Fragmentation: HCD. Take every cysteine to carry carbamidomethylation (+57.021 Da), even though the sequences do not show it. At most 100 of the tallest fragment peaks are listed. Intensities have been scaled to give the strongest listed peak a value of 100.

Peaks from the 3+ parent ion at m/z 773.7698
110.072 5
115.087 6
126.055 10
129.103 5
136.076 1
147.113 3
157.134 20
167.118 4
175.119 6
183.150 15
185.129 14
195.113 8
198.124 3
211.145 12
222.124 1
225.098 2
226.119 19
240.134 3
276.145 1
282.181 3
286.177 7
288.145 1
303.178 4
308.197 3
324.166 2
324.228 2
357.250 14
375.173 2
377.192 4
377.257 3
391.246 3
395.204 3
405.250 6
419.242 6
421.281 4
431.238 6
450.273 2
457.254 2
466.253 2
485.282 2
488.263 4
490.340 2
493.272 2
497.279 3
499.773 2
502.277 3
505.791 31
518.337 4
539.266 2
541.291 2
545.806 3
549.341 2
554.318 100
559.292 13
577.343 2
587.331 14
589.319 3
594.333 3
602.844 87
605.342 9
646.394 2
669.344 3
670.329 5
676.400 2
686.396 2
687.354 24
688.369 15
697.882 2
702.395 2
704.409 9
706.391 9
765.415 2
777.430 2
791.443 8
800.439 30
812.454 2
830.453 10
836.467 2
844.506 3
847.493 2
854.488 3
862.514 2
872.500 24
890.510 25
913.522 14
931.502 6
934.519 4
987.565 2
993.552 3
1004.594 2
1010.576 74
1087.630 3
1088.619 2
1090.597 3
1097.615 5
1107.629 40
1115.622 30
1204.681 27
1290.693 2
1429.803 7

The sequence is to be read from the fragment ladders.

Precursor record: m/z 773.7698 | charge 3+ | neutral mass 2318.288 Da.

y fragments, read from the C-terminus, starting with one water and one proton (19.018):
y1 175.119: +156.101 = R
y2 303.178: +128.059 = Q
y3 431.238: +128.060 = Q
y4 559.292: +128.054 = Q
y5 687.354: +128.062 = Q
y6 800.439: +113.085 = L/I
y7 913.522: +113.083 = L/I
y8 1010.576: +97.054 = P
y9 1107.629: +97.053 = P
y10 1204.681: +97.052 = P
y12 1429.803: +225.122 = a gap that could be P + Q
How far from the last y ion to MH+? 889.49 = unidentified residues

b ions in order from the N-terminus, measured from a proton (1.007):
b2 185.129: +184.122 = a gap that could be A + L/I
b3 286.177: +101.048 = T
b? 704.409: +418.232 = unidentified residues
b? 791.443: +87.034 = S
b? 890.510: +99.067 = V
b? 987.565: +97.055 = P
b? 1115.622: +128.057 = Q

So far the sequence reads (184.122 Da)T(418.232 Da)SVPQPPPLLQQQQR, with masses in place of the unread parts. L is written for L/I.

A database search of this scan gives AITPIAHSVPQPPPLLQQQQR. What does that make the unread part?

The gap of 184.122 is AI, calculated 184.121.
The gap of 418.232 is PIAH, calculated 418.233.
Calculated mass 2318.286 Da; observed 2318.288 Da.

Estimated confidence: very strong
Fragment ions:
- y1, 175.119
- y2, 303.178
- y3, 431.238
- y4, 559.292
- y5, 687.354
- y6, 800.439
- y7, 913.522
- y8, 1010.576
- y8++, 505.791
- y9, 1107.629
- y9++, 554.318
- y10, 1204.681
- y10++, 602.844
- y12, 1429.803
- b2, 185.129
- b3, 286.177
- b7, 704.409
- b8, 791.443
- b9, 890.510
- b10, 987.565
- b11, 1115.622
- y5-NH3, 670.329
- y8-NH3, 993.552
- y8-NH3++, 497.279
- y9-NH3, 1090.597
- y9-NH3++, 545.806
- y10-NH3++, 594.333
- b2-H2O, 167.118
- b6-H2O, 549.341
- b7-H2O, 686.396
- b9-H2O, 872.500
- b10-H2O++, 485.282
- b11-H2O, 1097.615
- a2, 157.134
- a9, 862.514
- a11, 1087.630
- internal-PI-CO, 183.150
- internal-PP, 195.113
- internal-PQ-CO, 198.124
- internal-PI, 211.145
- internal-HS, 225.098
- internal-PQ, 226.119
- internal-PIA, 282.181
- internal-PPL, 308.197
- internal-HSV, 324.166
- internal-PLL, 324.228
- internal-AHSV, 395.204
- internal-PPPL, 405.250
- internal-PIAH, 419.242
- internal-PPLL, 421.281
- internal-PPPLL, 518.337
- internal-PIAHSV, 605.342
- internal-PPPLLQ, 646.394
- immonium H, 110.072